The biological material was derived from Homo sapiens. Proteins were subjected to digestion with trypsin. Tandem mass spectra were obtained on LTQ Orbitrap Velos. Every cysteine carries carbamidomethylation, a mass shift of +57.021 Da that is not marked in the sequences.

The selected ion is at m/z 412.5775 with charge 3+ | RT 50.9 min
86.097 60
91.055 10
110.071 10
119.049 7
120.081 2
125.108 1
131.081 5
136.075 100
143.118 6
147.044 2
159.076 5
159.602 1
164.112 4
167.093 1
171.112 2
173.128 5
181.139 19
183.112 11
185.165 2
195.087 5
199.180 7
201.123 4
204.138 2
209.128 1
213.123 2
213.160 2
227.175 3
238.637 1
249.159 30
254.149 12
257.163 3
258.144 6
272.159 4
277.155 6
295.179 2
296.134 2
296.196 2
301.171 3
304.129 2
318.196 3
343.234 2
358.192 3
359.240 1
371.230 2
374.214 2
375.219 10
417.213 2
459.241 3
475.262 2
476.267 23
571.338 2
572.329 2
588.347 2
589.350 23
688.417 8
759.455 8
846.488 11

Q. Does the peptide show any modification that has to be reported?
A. Yes. Modification(s): a heavy SILAC label on R11.

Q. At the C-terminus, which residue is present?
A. Arginine (R)

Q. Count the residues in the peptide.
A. The peptide has 11 residues.

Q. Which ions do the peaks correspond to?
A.
181.139	y1 +R[Label:13C(6)]
318.196	y2 +H
159.602	y2^2
375.219	y3 +G
476.267	y4 +T
238.637	y4^2
589.350	y5 +L
295.179	y5^2
688.417	y6 +V
759.455	y7 +A
846.488	y8 +S
277.155	b2 +YL
164.112	y1-NH3
301.171	y2-NH3
358.192	y3-NH3
459.241	y4-NH3
571.338	y5-H2O
572.329	y5-NH3
371.230	y7-H2O^2
249.159	a2
131.081	internal SA-CO
143.118	internal AV-CO
159.076	internal SA
167.093	internal GH-CO
171.112	internal AV
173.128	internal LS-CO
183.112	internal LS-H2O
185.165	internal VL-CO
195.087	internal GH
199.180	internal LL-CO
201.123	internal LS
213.160	internal VL
227.175	internal LL
254.149	internal LSA-H2O
258.144	internal SAV
272.159	internal LSA
296.134	internal TGH
86.097	imm. L/I
110.071	imm. H
136.075	imm. Y

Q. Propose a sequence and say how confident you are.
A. YLLSAVLTGHR[Label:13C(6)] - 99%

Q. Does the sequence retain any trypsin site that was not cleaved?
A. There are none.